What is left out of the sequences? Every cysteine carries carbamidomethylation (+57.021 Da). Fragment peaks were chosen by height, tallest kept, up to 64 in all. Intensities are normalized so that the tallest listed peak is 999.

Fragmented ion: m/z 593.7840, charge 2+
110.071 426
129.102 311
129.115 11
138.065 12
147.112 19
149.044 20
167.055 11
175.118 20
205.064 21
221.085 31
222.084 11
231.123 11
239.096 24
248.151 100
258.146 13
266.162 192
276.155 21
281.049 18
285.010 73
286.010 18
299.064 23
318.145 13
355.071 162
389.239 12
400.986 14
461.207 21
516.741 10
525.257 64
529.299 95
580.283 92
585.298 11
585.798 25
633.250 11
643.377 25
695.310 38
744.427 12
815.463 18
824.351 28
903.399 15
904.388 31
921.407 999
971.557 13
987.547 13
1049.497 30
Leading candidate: HKPEDYQGGR
Chance of being right: 99%
PTMs: none; Molecular formula: C50H75N17O17; Calculated mass: 1185.5527 Da; Mass error: +0.6 ppm; Backbone bonds with an ion: 6 of 9; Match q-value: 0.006; Source protein: Protein disulfide-isomerase A6 (pdia6, Q803F3); Location: 109-118; Organism: Danio rerio
Assigned peaks:
110.071 426 imm(H)
129.102 311 unknown
129.115 11 imm(R)
138.065 12 unknown
147.112 19 unknown
149.044 20 unknown
167.055 11 unknown
175.118 20 y1
205.064 21 unknown
221.085 31 unknown
222.084 11 unknown
231.123 11 unknown
239.096 24 unknown
248.151 100 b2-H2O
258.146 13 unknown
266.162 192 b2
276.155 21 unknown
281.049 18 unknown
285.010 73 unknown
286.010 18 unknown
299.064 23 unknown
318.145 13 unknown
355.071 162 unknown
389.239 12 unknown
400.986 14 unknown
461.207 21 y8^2+
516.741 10 y9-NH3^2+
525.257 64 y9^2+
529.299 95 unknown
580.283 92 y5
585.298 11 unknown
585.798 25 unknown
633.250 11 internal PEDYQ
643.377 25 unknown
695.310 38 y6
744.427 12 unknown
815.463 18 unknown
824.351 28 y7
903.399 15 y8-H2O
904.388 31 y8-NH3
921.407 999 y8
971.557 13 unknown
987.547 13 unknown
1049.497 30 y9

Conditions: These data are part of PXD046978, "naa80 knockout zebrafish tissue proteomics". The sample was prepared from Danio rerio. The proteins underwent trypsin digestion. Spectra were acquired by HCD fragmentation; the instrument was Orbitrap Exploris 480.